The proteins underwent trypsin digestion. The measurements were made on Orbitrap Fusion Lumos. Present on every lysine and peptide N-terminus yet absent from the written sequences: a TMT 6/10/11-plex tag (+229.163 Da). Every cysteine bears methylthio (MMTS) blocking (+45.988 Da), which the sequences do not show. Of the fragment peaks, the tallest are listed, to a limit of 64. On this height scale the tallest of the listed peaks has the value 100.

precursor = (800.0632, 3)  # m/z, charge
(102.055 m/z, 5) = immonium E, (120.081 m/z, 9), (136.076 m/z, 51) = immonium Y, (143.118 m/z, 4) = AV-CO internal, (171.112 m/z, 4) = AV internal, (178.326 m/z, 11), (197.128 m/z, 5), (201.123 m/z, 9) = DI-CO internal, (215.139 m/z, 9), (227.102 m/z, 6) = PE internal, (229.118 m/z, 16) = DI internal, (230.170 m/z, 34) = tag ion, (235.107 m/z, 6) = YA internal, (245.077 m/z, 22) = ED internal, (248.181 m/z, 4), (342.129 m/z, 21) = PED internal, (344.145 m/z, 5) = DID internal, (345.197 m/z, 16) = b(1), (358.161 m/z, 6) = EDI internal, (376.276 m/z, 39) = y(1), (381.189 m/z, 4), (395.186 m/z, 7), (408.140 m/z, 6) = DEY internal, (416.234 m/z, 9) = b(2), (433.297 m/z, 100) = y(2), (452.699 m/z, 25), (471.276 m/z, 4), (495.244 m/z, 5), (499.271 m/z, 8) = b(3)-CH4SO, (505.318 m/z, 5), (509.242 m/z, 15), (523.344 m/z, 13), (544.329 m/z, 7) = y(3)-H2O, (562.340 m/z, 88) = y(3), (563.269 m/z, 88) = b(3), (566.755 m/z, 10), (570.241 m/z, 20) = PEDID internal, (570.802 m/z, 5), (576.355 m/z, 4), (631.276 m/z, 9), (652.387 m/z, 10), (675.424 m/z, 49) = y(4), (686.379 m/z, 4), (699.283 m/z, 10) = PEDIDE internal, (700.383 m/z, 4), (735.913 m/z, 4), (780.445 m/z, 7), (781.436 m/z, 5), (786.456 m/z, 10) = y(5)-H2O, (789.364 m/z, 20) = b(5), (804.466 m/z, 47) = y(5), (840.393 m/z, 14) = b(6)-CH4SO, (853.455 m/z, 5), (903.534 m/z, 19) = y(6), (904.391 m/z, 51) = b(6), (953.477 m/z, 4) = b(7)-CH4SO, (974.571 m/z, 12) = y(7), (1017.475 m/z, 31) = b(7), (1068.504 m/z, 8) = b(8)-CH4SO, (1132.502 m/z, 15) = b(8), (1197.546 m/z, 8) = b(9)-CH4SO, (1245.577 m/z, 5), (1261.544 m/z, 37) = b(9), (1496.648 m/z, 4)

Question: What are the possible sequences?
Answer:
* N[+0.9840]AM[+15.9949]PEDIDEYAVEIEGK - 99%

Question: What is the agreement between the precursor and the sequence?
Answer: The theoretical m/z is 800.0627, which gives an error of +0.6 ppm.

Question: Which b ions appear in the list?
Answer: b1, b2, b3, b5, b6, b7, b8 and b9.

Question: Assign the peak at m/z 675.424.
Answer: The peak at m/z 675.424 is the ion y(4), which here means the last 4 residues (IEGK), charge 1+.